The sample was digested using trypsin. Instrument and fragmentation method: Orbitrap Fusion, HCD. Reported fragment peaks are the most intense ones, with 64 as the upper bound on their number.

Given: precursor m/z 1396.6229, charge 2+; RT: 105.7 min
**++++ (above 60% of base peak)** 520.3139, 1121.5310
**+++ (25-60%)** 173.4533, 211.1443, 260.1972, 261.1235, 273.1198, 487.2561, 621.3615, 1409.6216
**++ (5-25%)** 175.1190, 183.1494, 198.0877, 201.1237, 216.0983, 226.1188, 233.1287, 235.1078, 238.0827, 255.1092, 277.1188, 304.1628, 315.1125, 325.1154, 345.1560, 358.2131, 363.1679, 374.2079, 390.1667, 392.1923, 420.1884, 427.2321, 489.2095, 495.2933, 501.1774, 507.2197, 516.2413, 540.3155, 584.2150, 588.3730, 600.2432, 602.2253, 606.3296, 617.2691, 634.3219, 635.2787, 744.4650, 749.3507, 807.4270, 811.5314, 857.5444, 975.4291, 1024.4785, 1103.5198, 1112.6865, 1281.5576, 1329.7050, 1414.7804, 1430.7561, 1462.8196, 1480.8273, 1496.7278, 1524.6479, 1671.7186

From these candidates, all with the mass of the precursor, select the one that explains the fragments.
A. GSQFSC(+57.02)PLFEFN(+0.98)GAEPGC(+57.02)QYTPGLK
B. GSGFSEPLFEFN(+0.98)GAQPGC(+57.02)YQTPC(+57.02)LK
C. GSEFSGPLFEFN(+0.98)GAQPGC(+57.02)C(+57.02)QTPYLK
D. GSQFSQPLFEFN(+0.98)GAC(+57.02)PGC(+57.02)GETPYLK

Choose D, GSQFSQPLFEFN(+0.98)GAC(+57.02)PGC(+57.02)GETPYLK. Number of matched b and y ions: 4 for A, 1 for B, 3 for C and 14 for D.

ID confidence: very high, 99%
Peak assignments:
- 260.1972: y2 +LK
- 520.3139: y4 +PY
- 621.3615: y5 +T
- 807.4270: y7 +GE
- 1024.4785: y9 +GC(+57.02)
- 1281.5576: y11 +C(+57.02)P
- 1409.6216: y13 +GA
- 1524.6479: y14 +N(+0.98)
- 273.1198: b3 +GSQ
- 420.1884: b4 +F
- 507.2197: b5 +S
- 635.2787: b6 +Q
- 1121.5310: b10
- 1671.7186: b15
- 255.1092: b3-H2O
- 489.2095: b5-H2O
- 617.2691: b6-H2O
- 1103.5198: b10-H2O
- 392.1923: a4
- 183.1494: internal PL-CO
- 198.0877: internal SQ-H2O
- 211.1443: internal PL
- 216.0983: internal SQ
- 226.1188: internal QP
- 233.1287: internal PY-CO
- 235.1078: internal FS
- 261.1235: internal PY
- 277.1188: internal FE
- 315.1125: internal C(+57.02)PG
- 345.1560: internal SQF-H2O
- 358.2131: internal PLF
- 363.1679: internal SQF
- 374.2079: internal PYL
- 487.2561: internal PLFE
- 501.1774: internal PGC(+57.02)GE
- 602.2253: internal PGC(+57.02)GET
- 634.3219: internal PLFEF
- 749.3507: internal PLFEFN(+0.98)